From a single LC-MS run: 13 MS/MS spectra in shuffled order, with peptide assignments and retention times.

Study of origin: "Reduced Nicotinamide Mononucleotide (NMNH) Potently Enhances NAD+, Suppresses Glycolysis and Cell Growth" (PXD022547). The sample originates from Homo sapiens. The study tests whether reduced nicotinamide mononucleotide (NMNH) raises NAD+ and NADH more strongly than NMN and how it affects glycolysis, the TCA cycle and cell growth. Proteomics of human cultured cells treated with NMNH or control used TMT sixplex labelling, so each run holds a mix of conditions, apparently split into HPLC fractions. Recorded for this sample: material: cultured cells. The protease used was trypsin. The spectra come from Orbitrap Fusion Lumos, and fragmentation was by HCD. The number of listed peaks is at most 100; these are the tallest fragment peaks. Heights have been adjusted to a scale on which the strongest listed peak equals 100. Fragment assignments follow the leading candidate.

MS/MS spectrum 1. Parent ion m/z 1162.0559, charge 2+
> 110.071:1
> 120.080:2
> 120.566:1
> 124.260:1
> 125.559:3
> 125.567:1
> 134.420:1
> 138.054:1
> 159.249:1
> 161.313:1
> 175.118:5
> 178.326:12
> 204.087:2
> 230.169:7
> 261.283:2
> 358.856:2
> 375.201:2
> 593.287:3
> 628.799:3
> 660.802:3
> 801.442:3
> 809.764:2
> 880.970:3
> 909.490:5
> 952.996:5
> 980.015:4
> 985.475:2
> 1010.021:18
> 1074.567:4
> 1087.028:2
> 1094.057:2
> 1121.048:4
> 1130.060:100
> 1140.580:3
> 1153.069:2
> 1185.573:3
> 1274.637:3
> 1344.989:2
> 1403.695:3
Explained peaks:
- y1 +R, 175.12
- y3 +AE, 375.20
- y7, 801.44
- y10 +AMA, 1074.57
- y12 +AE, 1274.64
- y13 +E, 1403.70
- y14 2+ +K(tmt), 880.97
- y15 2+ +G, 909.49
- y16 2+ +S, 953.00
- y17 2+ +N, 1010.02
- b10 2+, 660.80
- y11-H2O, 1185.57
- b7-CH4SO, 985.48
- precursor-CH4SO 2+, 1130.06
- precursor-H2O 2+, 1153.07
- cleaved tag, 230.17
Matches:
1) (ac)-M(ox)DNSGK(tmt)EAEAMALLAEAER (secure)
Elution time: 84.1 minutes

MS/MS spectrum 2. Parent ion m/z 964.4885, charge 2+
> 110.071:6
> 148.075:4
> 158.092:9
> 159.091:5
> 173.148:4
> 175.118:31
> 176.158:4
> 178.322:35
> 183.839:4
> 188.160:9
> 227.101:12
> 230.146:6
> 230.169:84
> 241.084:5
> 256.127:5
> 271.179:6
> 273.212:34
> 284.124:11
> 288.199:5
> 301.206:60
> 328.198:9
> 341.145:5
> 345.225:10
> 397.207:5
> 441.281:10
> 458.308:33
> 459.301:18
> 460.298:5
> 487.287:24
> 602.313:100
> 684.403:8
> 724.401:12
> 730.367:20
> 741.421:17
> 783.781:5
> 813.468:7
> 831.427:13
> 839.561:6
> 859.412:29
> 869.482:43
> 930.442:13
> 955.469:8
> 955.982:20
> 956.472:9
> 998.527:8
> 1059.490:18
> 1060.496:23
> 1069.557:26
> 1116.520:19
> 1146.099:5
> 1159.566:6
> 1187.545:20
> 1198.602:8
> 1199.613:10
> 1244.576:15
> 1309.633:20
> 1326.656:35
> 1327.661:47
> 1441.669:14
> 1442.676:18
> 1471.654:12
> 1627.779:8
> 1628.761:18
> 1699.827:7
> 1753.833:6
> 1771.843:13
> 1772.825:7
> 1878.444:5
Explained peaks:
- y1 +R, 175.12
- y2 +L, 288.20
- y3 +G, 345.23
- y4 +L, 458.31
- y6 +PE, 684.40
- y7 +G, 741.42
- y9 +GA, 869.48
- y10 +E, 998.53
- y11 +A, 1069.56
- y12 +E, 1198.60
- y13 +Q, 1326.66
- y14 +D, 1441.67
- y15 +W, 1627.78
- b1 +(tmt)-A, 301.21
- b2 +W, 487.29
- b3 +D, 602.31
- b4 +Q, 730.37
- b5 +E, 859.41
- b6 +A, 930.44
- b7 +E, 1059.49
- b8 +G, 1116.52
- b9 +A, 1187.55
- b10 +G, 1244.58
- b15, 1753.83
- y1-NH3, 158.09
- y2-NH3, 271.18
- y3-NH3, 328.20
- y4-NH3, 441.28
- y7-NH3, 724.40
- y13-NH3, 1309.63
- a1, 273.21
- precursor-H2O 2+, 955.47
- precursor-NH3 2+, 955.98
- int PE, 227.10
- int GPE, 284.12
- int GPEL, 397.21
- immonium W, 159.09
- cleaved tag, 230.17
- b7 isotope, 1060.50
- y12 isotope, 1199.61
- y13 isotope, 1327.66
- y14 isotope, 1442.68
Matches:
1) (tmt)-AWDQEAEGAGPELGLR (secure)
Elution time: 63.0 minutes

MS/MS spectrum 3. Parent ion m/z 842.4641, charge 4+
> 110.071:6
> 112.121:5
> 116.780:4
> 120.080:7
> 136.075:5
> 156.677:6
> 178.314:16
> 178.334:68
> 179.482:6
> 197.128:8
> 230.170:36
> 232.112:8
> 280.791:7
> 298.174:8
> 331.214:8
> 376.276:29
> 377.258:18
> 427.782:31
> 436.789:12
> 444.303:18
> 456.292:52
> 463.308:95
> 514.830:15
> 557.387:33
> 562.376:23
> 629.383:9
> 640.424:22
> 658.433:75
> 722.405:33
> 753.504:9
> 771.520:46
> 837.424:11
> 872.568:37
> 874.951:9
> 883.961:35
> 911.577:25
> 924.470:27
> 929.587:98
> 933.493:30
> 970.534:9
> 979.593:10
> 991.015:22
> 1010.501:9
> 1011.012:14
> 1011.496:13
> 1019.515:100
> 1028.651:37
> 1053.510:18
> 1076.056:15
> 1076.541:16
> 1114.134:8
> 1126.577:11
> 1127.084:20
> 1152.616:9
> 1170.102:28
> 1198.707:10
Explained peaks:
- y1 +K(tmt), 376.28
- y2 +S, 463.31
- y3 +V, 562.38
- y4 +C(cam), 722.41
- y5 +D, 837.42
- y6 +S, 924.47
- y7 +E, 1053.51
- y11 2+, 883.96
- y12 2+ +V, 933.49
- y13 2+ +D, 991.02
- y14 2+ +G, 1019.52
- y15 2+ +L, 1076.06
- y16 2+ +T, 1126.58
- y17 2+ +S, 1170.10
- b1 +(tmt)-T, 331.21
- b2 +I, 444.30
- b3 +L, 557.39
- b4 +T, 658.43
- b5 +L, 771.52
- b6 +T, 872.57
- b7 +G, 929.59
- b8 +V, 1028.65
- b15 2+, 979.59
- y11-H2O 2+, 874.95
- y14-H2O 2+, 1010.50
- y14-NH3 2+, 1011.01
- b4-H2O, 640.42
- b5-H2O, 753.50
- b7-H2O, 911.58
- b10-H2O, 1198.71
- int GDVK(tmt), 629.38
- cleaved tag, 230.17
- y16 2+ isotope, 1127.08
Matches:
1) (tmt)-TILTLTGVSTLGDVK(tmt)NNQESDC(cam)VSK(tmt) (secure)
Elution time: 76.8 minutes

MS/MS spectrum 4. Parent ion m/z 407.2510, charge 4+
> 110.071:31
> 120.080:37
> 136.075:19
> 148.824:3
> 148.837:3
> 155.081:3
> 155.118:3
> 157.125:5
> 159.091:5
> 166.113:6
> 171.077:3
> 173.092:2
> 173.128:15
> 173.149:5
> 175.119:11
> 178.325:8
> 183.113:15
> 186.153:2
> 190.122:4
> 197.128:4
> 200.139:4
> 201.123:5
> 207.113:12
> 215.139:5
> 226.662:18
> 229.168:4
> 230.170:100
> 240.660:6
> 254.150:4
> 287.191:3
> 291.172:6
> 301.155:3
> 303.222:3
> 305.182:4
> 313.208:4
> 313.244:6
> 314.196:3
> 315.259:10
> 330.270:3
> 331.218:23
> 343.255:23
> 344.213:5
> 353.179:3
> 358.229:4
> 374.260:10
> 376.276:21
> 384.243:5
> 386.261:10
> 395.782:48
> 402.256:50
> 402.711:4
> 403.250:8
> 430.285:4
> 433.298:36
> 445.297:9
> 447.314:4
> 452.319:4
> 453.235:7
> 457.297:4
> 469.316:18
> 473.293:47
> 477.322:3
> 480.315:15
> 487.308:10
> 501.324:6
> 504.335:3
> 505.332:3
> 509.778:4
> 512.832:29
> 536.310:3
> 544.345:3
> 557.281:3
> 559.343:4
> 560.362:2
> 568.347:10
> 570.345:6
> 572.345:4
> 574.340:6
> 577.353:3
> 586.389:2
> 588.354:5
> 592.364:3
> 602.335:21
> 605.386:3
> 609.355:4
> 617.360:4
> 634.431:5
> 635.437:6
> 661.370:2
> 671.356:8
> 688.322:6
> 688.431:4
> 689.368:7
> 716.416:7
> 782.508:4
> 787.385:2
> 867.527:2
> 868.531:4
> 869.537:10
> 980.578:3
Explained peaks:
- y1 +K(tmt), 376.28
- y2 +G, 433.30
- y3 2+ +K(tmt), 395.78
- y4 2+ +F, 469.32
- y5 2+ +S, 512.83
- y6 2+ +E, 577.35
- b1 +(tmt)-T, 331.22
- b2 +A, 402.26
- b3 +A, 473.29
- b4 +E, 602.34
- b5 +S, 689.37
- y6-H2O 2+, 568.35
- b2-H2O, 384.24
- b5-H2O, 671.36
- a1, 303.22
- a2, 374.26
- a3, 445.30
- a4, 574.34
- a5, 661.37
- int FK(tmt), 505.33
- int SFK(tmt), 592.36
- immonium F, 120.08
- cleaved tag, 230.17
Matches:
1) (tmt)-TAAESFK(tmt)GK(tmt) (secure)
Elution time: 33.4 minutes

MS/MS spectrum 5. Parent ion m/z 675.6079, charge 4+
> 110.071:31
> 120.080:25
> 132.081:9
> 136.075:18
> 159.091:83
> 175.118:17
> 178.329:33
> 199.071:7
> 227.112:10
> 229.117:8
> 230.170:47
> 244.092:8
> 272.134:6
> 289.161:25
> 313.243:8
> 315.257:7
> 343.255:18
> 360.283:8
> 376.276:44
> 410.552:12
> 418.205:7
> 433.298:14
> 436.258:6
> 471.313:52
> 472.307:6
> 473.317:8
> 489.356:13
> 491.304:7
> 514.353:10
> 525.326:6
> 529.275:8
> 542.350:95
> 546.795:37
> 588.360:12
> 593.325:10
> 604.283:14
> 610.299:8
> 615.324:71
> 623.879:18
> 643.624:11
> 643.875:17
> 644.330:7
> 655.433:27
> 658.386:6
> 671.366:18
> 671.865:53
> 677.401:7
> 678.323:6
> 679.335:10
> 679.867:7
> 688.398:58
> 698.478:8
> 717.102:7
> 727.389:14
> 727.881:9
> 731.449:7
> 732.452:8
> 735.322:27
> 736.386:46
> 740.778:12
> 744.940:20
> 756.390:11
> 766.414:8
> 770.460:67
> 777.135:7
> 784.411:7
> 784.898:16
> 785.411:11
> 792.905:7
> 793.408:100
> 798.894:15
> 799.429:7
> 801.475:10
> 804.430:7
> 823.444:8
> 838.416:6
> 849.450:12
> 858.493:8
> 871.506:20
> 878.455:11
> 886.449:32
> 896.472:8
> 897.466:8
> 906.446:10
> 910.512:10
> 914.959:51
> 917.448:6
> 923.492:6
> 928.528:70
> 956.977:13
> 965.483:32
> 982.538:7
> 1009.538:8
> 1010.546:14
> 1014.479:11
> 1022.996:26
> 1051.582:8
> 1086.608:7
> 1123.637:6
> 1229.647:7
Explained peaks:
- y1 +R, 175.12
- y2 +N, 289.16
- y3 +E, 418.21
- y4 +W, 604.28
- y5 +M, 735.32
- y6 2+ +K(tmt), 546.80
- y7 +H, 1229.65
- y7 2+, 615.32
- y7 3+, 410.55
- y8 2+ +L, 671.87
- y9 2+ +E, 736.39
- y10 2+ +N, 793.41
- y10 3+, 529.28
- y11 2+ +W, 886.45
- y12 2+ +G, 914.96
- y13 2+ +T, 965.48
- y14 2+ +D, 1023.00
- b1 +(tmt)-L, 343.26
- b2 +Q, 471.31
- b3 +A, 542.35
- b4 +L, 655.43
- b5 +D, 770.46
- b6 +T, 871.51
- b7 +G, 928.53
- y2-NH3, 272.13
- y9-H2O 2+, 727.39
- y9-NH3 2+, 727.88
- y10-H2O 2+, 784.41
- y10-NH3 2+, 784.90
- y12-NH3 2+, 906.45
- y13-NH3 2+, 956.98
- y14-NH3 2+, 1014.48
- b3-NH3, 525.33
- b7-H2O, 910.51
- a1, 315.26
- a3, 514.35
- int LD, 229.12
- int NE, 244.09
- int K(tmt)MWE, 804.43
- immonium H, 110.07
- immonium W, 159.09
- cleaved tag, 230.17
Matches:
1) (tmt)-LQALDTGWNELHK(tmt)MWENR (secure)
Elution time: 80.9 minutes

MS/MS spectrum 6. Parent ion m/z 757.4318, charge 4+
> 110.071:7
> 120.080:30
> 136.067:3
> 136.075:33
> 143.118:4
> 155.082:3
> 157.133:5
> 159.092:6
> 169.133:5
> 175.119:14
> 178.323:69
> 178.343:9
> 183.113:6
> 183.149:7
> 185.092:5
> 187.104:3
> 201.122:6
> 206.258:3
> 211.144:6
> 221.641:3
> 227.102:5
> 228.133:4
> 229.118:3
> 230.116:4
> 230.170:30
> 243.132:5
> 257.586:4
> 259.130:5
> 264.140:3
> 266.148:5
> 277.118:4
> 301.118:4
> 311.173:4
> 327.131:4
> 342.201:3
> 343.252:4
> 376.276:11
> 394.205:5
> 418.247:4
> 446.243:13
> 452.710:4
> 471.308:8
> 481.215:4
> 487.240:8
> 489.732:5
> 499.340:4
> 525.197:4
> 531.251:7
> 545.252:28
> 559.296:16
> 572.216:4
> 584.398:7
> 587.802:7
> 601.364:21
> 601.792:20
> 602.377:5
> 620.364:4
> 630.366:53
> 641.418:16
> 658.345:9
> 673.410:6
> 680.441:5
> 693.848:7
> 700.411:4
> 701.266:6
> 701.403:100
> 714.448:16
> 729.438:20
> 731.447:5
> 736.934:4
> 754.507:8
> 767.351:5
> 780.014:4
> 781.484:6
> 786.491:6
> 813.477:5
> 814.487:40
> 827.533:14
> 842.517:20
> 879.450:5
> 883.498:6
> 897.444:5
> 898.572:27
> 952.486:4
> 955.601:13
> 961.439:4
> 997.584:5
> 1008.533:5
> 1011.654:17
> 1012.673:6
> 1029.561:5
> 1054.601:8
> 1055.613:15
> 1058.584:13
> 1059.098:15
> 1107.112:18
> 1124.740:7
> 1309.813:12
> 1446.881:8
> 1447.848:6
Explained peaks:
- y1 +R, 175.12
- y5, 601.36
- y6 +L, 714.45
- y7 +L, 827.53
- y8 +A, 898.57
- y9 +L, 1011.65
- y10 +L, 1124.74
- y12 +GQ, 1309.81
- y13 +H, 1446.88
- y19 2+, 1058.58
- y20 2+ +P, 1107.11
- b2 +(tmt)-SE, 446.24
- b4 +LA, 630.37
- b5 +A, 701.40
- b6 +L, 814.49
- b17 2+, 1008.53
- b15-NH3 2+, 879.45
- a2, 418.25
- a5, 673.41
- a6, 786.49
- immonium H, 110.07
- cleaved tag, 230.17
Matches:
1) (tmt)-SELAALPPSVQEEHGQLLALLAELLR (secure)
Elution time: 106.8 minutes

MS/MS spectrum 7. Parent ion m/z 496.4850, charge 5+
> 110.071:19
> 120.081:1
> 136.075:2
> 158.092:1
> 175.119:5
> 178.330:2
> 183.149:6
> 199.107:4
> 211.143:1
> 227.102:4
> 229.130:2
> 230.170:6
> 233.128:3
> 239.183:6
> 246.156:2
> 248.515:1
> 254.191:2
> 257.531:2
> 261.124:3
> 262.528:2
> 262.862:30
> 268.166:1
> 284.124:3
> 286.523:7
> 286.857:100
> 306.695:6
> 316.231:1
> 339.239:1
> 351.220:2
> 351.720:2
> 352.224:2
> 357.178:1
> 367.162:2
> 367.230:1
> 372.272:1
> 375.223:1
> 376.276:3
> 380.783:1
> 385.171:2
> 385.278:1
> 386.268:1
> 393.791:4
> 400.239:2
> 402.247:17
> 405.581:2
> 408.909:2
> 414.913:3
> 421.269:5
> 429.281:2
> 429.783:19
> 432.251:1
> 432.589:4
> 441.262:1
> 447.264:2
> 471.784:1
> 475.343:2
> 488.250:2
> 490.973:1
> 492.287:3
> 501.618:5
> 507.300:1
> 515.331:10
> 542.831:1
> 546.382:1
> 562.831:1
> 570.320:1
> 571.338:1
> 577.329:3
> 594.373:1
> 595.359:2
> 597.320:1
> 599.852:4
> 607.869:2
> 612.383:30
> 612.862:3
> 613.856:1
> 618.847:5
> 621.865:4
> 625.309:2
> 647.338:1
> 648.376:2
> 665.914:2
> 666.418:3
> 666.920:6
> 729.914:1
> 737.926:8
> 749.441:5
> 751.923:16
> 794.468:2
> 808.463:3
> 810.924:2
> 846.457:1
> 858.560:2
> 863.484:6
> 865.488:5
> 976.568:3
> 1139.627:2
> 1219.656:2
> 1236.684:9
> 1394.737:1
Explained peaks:
- y1 +R, 175.12
- y2 +A, 246.16
- y4 +GV, 402.25
- y5 +I, 515.33
- y6 +P, 612.38
- y6 2+, 306.70
- y7 +H, 749.44
- y7 2+, 375.22
- y8 +N, 863.48
- y8 2+, 432.25
- y9 +I, 976.57
- y10 +Y, 1139.63
- y10 2+, 570.32
- y11 +P, 1236.68
- y11 2+, 618.85
- y13 +GT, 1394.74
- y15 2+ +PE, 810.92
- b1 +(tmt)-R, 386.27
- b2 2+ +K(tmt), 372.27
- b2 3+, 248.52
- b3 +D, 858.56
- b3 2+, 429.78
- b3 3+, 286.86
- b5 2+ +PE, 542.83
- b6 2+ +G, 571.34
- b7 2+ +T, 621.87
- b7 3+, 414.91
- b8 3+ +P, 447.26
- b9 2+ +Y, 751.92
- b9 3+, 501.62
- b10 2+ +I, 808.46
- b11 2+ +N, 865.49
- b11 3+, 577.33
- y1-NH3, 158.09
- y2-NH3, 229.13
- y6-NH3, 595.36
- y8-NH3, 846.46
- y11-NH3, 1219.66
- b3-NH3 2+, 421.27
- b6-NH3 2+, 562.83
- b7-H2O 2+, 612.86
- int PI-CO, 183.15
- int TP, 199.11
- int PI, 211.14
- int PE, 227.10
- int PY-CO, 233.13
- int PY, 261.12
- int PIG, 268.17
- int PEG, 284.12
- int PEGT, 385.17
- int PYIN, 488.25
- int PYINH, 625.31
- immonium H, 110.07
- immonium Y, 136.08
- cleaved tag, 230.17
Matches:
1) (tmt)-RK(tmt)DPEGTPYINHPIGVAR (secure)
Elution time: 33.4 minutes

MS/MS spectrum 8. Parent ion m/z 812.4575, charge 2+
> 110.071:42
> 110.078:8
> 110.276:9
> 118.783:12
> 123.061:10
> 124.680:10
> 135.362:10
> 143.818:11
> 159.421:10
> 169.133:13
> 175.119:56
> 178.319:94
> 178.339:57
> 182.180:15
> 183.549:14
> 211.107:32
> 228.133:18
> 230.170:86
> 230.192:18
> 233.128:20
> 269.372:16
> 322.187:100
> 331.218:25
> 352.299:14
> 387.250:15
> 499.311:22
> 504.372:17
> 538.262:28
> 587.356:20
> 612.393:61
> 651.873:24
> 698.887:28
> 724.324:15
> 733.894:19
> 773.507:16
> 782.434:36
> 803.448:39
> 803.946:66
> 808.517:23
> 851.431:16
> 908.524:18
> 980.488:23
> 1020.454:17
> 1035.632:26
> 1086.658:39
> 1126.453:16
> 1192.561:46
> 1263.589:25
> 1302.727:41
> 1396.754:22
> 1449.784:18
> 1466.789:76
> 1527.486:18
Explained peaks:
- y1 +R, 175.12
- y2 +F, 322.19
- y4 +SE, 538.26
- y7 +ALE, 851.43
- b3 +(tmt)-GK(tmt)E, 773.51
- b6 +ALE, 1086.66
- b7 2+ +S, 587.36
- b8 +E, 1302.73
- b8 2+, 651.87
- b9 +F, 1449.78
- precursor-H2O 2+, 803.45
- precursor-NH3 2+, 803.95
- cleaved tag, 230.17
Matches:
1) (tmt)-GK(tmt)EALESEFR (probable)
Elution time: 40.8 minutes

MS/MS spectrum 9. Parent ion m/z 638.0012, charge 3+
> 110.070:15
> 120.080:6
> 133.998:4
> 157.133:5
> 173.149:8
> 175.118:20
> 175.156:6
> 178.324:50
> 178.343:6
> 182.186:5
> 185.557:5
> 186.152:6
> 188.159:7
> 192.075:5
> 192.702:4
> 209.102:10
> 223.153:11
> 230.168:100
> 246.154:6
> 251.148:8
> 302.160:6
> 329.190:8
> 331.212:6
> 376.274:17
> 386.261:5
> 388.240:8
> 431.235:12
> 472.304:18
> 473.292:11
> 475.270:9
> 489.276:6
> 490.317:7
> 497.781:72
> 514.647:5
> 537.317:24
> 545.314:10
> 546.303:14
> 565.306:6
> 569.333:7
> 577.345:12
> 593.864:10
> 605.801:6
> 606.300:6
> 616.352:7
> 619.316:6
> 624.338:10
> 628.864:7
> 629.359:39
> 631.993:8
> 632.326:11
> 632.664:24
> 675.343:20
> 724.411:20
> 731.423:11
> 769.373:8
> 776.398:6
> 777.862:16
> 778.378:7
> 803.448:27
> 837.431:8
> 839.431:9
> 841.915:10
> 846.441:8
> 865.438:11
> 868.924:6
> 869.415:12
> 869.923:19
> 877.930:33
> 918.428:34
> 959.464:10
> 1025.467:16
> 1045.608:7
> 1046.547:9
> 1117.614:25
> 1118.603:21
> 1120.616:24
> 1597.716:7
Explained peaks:
- y1 +K(tmt), 376.27
- y2 +N, 490.32
- y3 +S, 577.35
- y4 +F, 724.41
- y6 2+ +NR, 497.78
- y8 2+ +QD, 619.32
- b2 +(tmt)-GT, 388.24
- b3 +S, 475.27
- b4 +A, 546.30
- b5 +E, 675.34
- b7 +QD, 918.43
- y2-H2O, 472.30
- y2-NH3, 473.29
- precursor-H2O 3+, 631.99
- precursor-NH3 3+, 632.33
- immonium F, 120.08
- cleaved tag, 230.17
- precursor-NH3 3+ isotope, 632.66
Matches:
1) (tmt)-GTSAEQDNRFSNK(tmt) (secure)
Elution time: 26.3 minutes

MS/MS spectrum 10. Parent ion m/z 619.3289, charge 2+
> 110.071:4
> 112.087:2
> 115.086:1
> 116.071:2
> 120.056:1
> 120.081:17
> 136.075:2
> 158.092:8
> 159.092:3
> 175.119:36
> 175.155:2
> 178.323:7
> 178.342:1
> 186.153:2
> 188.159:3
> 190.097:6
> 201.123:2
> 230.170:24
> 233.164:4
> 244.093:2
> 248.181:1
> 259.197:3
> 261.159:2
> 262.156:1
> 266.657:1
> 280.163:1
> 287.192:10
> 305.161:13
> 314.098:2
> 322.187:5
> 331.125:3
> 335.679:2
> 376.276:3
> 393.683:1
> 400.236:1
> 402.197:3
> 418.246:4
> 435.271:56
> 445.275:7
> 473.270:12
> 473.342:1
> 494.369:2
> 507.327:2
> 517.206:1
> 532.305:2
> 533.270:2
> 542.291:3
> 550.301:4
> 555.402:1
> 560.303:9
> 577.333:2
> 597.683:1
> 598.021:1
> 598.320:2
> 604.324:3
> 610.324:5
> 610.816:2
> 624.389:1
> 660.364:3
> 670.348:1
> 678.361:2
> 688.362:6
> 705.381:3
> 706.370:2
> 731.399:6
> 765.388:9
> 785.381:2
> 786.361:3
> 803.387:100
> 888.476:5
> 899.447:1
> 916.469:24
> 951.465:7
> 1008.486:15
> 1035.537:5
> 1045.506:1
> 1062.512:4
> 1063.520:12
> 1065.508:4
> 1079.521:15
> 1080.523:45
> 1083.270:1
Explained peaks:
- y1 +R, 175.12
- y2 +F, 322.19
- y3 +L, 435.27
- y4 +D, 550.30
- y5 +Q, 678.36
- y6 +S, 765.39
- y7 +W, 951.47
- b1 +(tmt)-G, 287.19
- b2 +W, 473.27
- b3 +S, 560.30
- b4 +Q, 688.36
- b5 +D, 803.39
- b6 +L, 916.47
- y1-NH3, 158.09
- y2-NH3, 305.16
- y3-NH3, 418.25
- y4-NH3, 533.27
- b3-H2O, 542.29
- b4-H2O, 670.35
- b5-H2O, 785.38
- b5-NH3, 786.36
- b6-NH3, 899.45
- a1, 259.20
- a2, 445.28
- a3, 532.31
- a4, 660.36
- a6, 888.48
- precursor-H2O 2+, 610.32
- precursor-NH3 2+, 610.82
- int LF-CO, 233.16
- int QD, 244.09
- int LF, 261.16
- int SQD, 331.13
- int WSQD, 517.21
- immonium R-NH3, 112.09
- immonium F, 120.08
- immonium W, 159.09
- cleaved tag, 230.17
Matches:
1) (tmt)-GWSQDLFR (secure)
Elution time: 58.2 minutes

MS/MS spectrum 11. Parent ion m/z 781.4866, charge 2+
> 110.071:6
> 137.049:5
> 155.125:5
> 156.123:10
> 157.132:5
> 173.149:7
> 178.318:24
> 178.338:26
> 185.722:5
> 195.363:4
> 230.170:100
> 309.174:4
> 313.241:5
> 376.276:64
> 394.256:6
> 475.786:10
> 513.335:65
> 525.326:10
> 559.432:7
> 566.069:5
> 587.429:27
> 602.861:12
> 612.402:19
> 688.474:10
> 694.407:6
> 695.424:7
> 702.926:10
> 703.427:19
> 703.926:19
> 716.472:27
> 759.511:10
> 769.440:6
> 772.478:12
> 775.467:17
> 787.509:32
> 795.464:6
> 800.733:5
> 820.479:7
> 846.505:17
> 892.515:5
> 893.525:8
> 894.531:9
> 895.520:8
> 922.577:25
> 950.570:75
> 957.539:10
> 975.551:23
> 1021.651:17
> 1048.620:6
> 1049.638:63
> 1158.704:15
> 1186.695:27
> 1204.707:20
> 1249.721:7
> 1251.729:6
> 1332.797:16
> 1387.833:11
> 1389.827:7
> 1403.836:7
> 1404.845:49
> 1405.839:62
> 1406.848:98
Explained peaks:
- y1 +K(tmt), 376.28
- y2 +H, 513.34
- y3 +V, 612.40
- y4 +Y, 775.47
- y5 +A, 846.51
- y6 +E, 975.55
- b1 +(tmt)-K(tmt), 587.43
- b2 +E, 716.47
- b3 +A, 787.51
- b4 +Y, 950.57
- b4 2+, 475.79
- b5 +V, 1049.64
- b5 2+, 525.33
- b6 +H, 1186.70
- y6-H2O, 957.54
- a1, 559.43
- a2, 688.47
- a3, 759.51
- a4, 922.58
- a5, 1021.65
- a6, 1158.70
- precursor-H2O 2+, 772.48
- immonium H, 110.07
- cleaved tag, 230.17
Matches:
1) (tmt)-K(tmt)EAYVHK(tmt) (secure)
Elution time: 27.6 minutes

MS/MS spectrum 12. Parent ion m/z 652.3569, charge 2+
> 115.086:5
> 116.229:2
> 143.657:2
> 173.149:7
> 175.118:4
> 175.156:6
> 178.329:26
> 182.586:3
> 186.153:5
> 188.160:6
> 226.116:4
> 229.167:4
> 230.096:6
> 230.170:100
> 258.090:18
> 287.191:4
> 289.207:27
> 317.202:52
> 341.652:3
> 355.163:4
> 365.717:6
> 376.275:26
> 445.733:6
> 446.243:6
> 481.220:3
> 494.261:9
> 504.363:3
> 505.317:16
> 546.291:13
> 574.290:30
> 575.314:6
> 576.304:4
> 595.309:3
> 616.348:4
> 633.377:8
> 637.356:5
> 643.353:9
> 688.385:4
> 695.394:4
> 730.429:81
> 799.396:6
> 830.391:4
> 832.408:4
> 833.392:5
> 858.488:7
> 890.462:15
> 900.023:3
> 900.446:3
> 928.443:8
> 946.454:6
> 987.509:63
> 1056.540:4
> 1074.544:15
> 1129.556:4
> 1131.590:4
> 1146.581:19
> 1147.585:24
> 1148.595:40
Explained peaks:
- y1 +K(tmt), 376.28
- y2 +E, 505.32
- y3 +Q, 633.38
- y4 +P, 730.43
- y4 2+, 365.72
- y5 +C(cam), 890.46
- y5 2+, 445.73
- y6 +P, 987.51
- y6 2+, 494.26
- b1 +(tmt)-S, 317.20
- b3 +PC(cam), 574.29
- b5 +PQ, 799.40
- b6 +E, 928.44
- y3-NH3, 616.35
- a1, 289.21
- a3, 546.29
- a6, 900.45
- precursor-H2O 2+, 643.35
- int PQ, 226.12
- int PC(cam)-CO, 230.10
- int PC(cam), 258.09
- int PQE, 355.16
- cleaved tag, 230.17
Matches:
1) (tmt)-SPC(cam)PQEK(tmt) (secure)
Elution time: 24.8 minutes

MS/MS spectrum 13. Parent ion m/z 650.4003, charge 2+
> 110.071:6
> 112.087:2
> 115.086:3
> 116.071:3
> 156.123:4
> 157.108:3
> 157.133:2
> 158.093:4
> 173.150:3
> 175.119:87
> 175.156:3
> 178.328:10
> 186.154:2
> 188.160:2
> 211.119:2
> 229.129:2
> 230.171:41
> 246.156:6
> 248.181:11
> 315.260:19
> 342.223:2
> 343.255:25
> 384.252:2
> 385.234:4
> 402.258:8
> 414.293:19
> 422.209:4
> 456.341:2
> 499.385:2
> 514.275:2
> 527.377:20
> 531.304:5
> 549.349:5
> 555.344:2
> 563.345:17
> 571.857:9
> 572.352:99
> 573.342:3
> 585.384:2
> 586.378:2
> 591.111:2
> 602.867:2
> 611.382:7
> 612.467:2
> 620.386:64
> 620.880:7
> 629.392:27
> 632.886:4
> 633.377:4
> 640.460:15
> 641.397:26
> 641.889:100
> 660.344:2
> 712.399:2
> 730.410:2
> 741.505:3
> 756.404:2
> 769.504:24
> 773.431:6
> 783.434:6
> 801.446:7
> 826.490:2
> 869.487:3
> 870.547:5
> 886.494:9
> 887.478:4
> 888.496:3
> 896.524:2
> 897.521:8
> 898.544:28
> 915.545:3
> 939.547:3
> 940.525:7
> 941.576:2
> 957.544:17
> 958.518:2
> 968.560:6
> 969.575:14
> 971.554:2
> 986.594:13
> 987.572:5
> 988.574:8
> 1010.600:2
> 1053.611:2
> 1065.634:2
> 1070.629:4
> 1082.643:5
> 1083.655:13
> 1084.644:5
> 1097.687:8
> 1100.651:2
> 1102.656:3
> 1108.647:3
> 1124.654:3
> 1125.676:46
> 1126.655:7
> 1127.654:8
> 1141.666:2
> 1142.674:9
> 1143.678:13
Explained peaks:
- y1 +R, 175.12
- y3 +AR, 402.26
- y4 +E, 531.30
- y5 +E, 660.34
- y6 +L, 773.43
- y8 +AL, 957.54
- b1 +(tmt)-I, 343.26
- b2 +A, 414.29
- b3 +L, 527.38
- b4 +L, 640.46
- b5 +E, 769.50
- b6 +E, 898.54
- b7 +A, 969.58
- b8 +R, 1125.68
- b8 2+, 563.35
- y1-H2O, 157.11
- y1-NH3, 158.09
- y3-NH3, 385.23
- y4-NH3, 514.28
- y6-NH3, 756.40
- y7-NH3, 869.49
- y8-H2O, 939.55
- y8-NH3, 940.53
- b8-NH3, 1108.65
- a1, 315.26
- a3, 499.39
- a4, 612.47
- a5, 741.51
- a6, 870.55
- a8, 1097.69
- precursor-H2O 2+, 641.40
- precursor-NH3 2+, 641.89
- immonium R-NH3, 112.09
- cleaved tag, 230.17
Matches:
1) (tmt)-IALLEEARR (secure)
Elution time: 44.4 minutes